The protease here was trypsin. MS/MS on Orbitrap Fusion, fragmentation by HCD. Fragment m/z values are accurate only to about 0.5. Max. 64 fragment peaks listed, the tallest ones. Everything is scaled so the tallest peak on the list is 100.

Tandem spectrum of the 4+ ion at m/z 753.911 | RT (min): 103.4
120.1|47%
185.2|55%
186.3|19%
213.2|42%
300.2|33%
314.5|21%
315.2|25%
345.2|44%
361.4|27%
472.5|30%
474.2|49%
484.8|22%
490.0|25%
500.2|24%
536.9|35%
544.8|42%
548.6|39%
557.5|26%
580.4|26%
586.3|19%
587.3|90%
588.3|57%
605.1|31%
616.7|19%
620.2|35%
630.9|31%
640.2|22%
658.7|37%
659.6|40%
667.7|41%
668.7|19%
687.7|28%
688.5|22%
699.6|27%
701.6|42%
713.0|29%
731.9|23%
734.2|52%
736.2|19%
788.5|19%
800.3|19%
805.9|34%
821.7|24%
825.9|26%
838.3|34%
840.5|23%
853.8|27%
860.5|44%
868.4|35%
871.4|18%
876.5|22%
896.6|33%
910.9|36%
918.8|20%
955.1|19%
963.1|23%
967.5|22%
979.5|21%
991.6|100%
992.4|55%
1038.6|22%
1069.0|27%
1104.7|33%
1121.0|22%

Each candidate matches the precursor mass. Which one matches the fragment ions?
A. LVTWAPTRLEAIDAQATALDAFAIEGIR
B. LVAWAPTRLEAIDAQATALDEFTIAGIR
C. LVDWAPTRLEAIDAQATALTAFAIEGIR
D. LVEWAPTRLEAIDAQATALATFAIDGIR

Answer: A
Tally of matched b and y ions: 20 for A, 8 for B, 13 for C and 5 for D.

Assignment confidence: confident
Labelled peaks: {"F immonium": 120.1, "a2": 185.2, "b2": 213.2, "b3": 314.5, "y3": 345.2, "y4": 474.2, "b4": 500.2, "y5": 587.3, "b11++": 620.2, "y6": 658.7, "b13++": 734.2, "y7-NH3": 788.5, "y8": 876.5, "b18++": 955.1, "y27+++": 967.5, "y9": 991.6, "y9 13C": 992.4, "b9": 1038.6, "b20++": 1069.0, "y10 or b21++": 1104.7}